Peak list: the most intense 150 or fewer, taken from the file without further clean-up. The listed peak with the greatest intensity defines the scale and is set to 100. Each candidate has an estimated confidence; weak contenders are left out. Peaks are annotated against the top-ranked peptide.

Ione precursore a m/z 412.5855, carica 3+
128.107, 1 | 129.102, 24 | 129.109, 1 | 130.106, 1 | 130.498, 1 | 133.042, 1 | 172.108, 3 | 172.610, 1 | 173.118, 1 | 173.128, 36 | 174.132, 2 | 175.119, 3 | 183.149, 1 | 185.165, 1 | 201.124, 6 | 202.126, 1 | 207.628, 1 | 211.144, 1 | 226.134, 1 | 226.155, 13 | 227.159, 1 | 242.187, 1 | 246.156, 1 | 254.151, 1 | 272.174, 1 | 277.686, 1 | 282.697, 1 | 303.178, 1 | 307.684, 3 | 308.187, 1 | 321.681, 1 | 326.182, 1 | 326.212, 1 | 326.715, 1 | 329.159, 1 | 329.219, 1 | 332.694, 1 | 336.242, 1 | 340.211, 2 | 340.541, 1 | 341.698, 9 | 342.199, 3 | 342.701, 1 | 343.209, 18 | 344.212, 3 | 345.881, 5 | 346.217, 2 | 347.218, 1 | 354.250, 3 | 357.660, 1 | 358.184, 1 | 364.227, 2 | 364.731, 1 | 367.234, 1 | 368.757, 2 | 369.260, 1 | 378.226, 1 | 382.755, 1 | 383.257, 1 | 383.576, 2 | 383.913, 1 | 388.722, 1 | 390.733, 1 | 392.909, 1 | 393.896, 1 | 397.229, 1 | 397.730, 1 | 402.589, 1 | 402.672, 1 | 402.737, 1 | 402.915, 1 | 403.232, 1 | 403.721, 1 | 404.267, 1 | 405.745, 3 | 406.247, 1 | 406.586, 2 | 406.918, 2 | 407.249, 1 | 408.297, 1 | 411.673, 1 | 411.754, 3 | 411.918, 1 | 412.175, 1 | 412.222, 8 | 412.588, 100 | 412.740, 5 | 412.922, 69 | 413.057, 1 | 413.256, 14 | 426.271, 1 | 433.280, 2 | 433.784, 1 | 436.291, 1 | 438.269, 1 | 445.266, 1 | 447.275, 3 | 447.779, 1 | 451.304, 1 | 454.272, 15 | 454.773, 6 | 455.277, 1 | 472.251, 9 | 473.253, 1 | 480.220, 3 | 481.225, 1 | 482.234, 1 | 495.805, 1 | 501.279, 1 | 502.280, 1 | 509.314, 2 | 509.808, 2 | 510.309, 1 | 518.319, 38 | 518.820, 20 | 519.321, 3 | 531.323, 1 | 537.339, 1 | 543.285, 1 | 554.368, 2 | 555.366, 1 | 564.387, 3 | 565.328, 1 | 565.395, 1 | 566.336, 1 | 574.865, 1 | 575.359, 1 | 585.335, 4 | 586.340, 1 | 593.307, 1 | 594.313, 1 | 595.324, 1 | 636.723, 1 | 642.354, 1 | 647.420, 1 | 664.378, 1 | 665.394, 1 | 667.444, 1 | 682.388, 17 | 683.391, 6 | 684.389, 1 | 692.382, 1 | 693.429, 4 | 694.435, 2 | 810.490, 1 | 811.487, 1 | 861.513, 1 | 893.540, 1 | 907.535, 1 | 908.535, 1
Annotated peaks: y1 (175.119); y2 (246.156); y3 (343.209); y3^2 (172.108); y4 (472.251); y5 (585.335); y6 (682.388); y6^2 (341.698); y7 (810.490); y7^2 (405.745); y8 (907.535); y8^2 (454.272); y9^2 (518.319); y9^3 (345.881); y10^2 (574.865); y10^3 (383.576); b2 (201.124); b3 (329.219); b4 (426.271); b5 (554.368); b5^2 (277.686); b6^2 (326.212); b7^2 (382.755); b8 (893.540); b8^2 (447.275); b9^2 (495.805); b10^2 (531.323); y3-NH3 (326.182); y6-H2O (664.378); y6-H2O^2 (332.694); y7-NH3^2 (397.229); y8-H2O^2 (445.266); y9-H2O^2 (509.314); y9-NH3^2 (509.808); b5-NH3 (537.339); b8-H2O^2 (438.269); a2 (173.128); parent-H2O^3 (406.586); parent^3 (412.588); int. PL-CO (183.149); int. PL (211.144); int. KP (226.155); int. IK (242.187); int. KPK (354.250); int. PKPL (436.291); int. KPKP (451.304); y3^2 M+1 (172.610); a2 M+1 (174.132); b2 M+1 (202.126); int. KP M+1 (227.159); b6^2 M+1 (326.715); y6^2 M+1 (342.199); y6^2 M+2 (342.701); y3 M+1 (344.212); y9^3 M+1 (346.217); b7^2 M+1 (383.257); y10^3 M+1 (383.913); y7-NH3^2 M+1 (397.730); y7^2 M+1 (406.247); parent-H2O^3 M+1 (406.918); parent-H2O^3 M+2 (407.249); parent^3 M+1 (412.922); parent^3 M+2 (413.256); b8^2 M+1 (447.779); y8^2 M+1 (454.773); y8^2 M+2 (455.277); y4 M+1 (473.253); y9-NH3^2 M+1 (510.309); y9^2 M+1 (518.820); y9^2 M+2 (519.321); y5 M+1 (586.340); y6 M+1 (683.391); y6 M+2 (684.389); y7 M+1 (811.487); y8 M+1 (908.535)
Putative IDs:
#1 SIKPKPLEPAR, probability 0.99
Molecular formula: C56H98N16O15
Calculated monoisotopic mass: 1234.7398 Da
Cleavages seen: 10 of 10
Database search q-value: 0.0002
Source protein: Pre-mRNA-splicing factor cwf10 (cwf10, O94316)
Protein positions: 929-939
Organism: Schizosaccharomyces pombe

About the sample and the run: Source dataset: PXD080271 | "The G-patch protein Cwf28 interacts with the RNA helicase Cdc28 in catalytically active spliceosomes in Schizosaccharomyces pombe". Sample species: Schizosaccharomyces pombe. Sample details: strain: h- cwf28-TAP::KanMX4; genotype: Cwf28 C-terminally TAP-tagged; material: tandem affinity purification eluate from cells; treatment: bait: Cwf28-TAP; medium: YE + 5S, 32 °C; extract: tandem affinity purification, tryptic digest. Digested with trypsin. Acquisition details: instrument LTQ Orbitrap Elite, fragmentation HCD.